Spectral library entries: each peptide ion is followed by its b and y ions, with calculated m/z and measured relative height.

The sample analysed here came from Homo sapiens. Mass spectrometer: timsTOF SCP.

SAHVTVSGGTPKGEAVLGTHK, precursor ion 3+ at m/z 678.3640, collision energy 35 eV
296.14 65 b3
385.22 21 y3
395.20 49 b4
442.24 25 y4
449.22 100 b10^2
496.25 25 b5
568.82 57 y11^2
595.32 36 b6
676.37 67 y14^2
682.35 24 b7
719.89 68 y15^2
725.43 35 y7
739.37 38 b8
796.39 49 b9
819.94 31 y17^2
869.48 11 y18^2
911.49 24 y9

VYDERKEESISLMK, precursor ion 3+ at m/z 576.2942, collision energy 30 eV
396.21 100 b6^2
675.36 96 y11^2
725.36 77 b12^2
732.87 89 y12^2
814.40 89 y13^2
936.47 51 y8

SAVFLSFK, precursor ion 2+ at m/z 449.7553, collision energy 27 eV
294.18 56 y2
381.21 74 y3
494.30 51 y4
641.37 100 y5
740.43 60 y6
811.47 58 y7

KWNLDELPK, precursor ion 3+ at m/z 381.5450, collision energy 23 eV
244.17 45 y2
357.25 100 y3
429.22 58 b3
486.29 34 y4
542.31 40 b4
601.32 66 y5
657.34 48 b5
786.38 55 b6

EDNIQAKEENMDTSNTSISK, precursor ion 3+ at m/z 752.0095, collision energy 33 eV
234.14 84 y2
359.12 53 b3
472.20 43 b4
535.31 39 y5
542.25 69 y10^2
586.26 8 b10^2
600.26 26 b5
649.35 35 y6
671.30 35 b6
728.32 69 y13^2
736.38 50 y7
792.36 52 y14^2
827.88 100 y15^2
837.43 54 y8
891.91 55 y16^2
952.46 24 y9
1005.48 46 y18^2
1057.48 40 b9
1062.99 52 y19^2
1083.50 14 y10
1171.52 31 b10

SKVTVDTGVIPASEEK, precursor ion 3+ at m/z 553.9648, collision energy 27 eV
330.66 40 y6^2
366.20 61 b7^2
387.21 86 y7^2
394.71 63 b8^2
416.25 46 b4
492.23 5 y4
515.32 33 b5
563.27 30 y5
630.35 41 b6
660.32 100 y6
731.39 57 b7
773.40 65 y7
788.41 40 b8
872.47 57 y8
887.48 33 b9
1000.57 88 b10

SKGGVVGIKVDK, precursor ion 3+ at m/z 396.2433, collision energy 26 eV
361.21 100 y3
379.74 31 y7^2
429.25 66 b5
457.79 88 y9^2
486.30 73 y10^2
489.30 96 y4
528.31 38 b6
550.35 49 y11^2
585.34 6 b7
602.39 61 y5
659.41 65 y6
698.42 39 b8
758.48 99 y7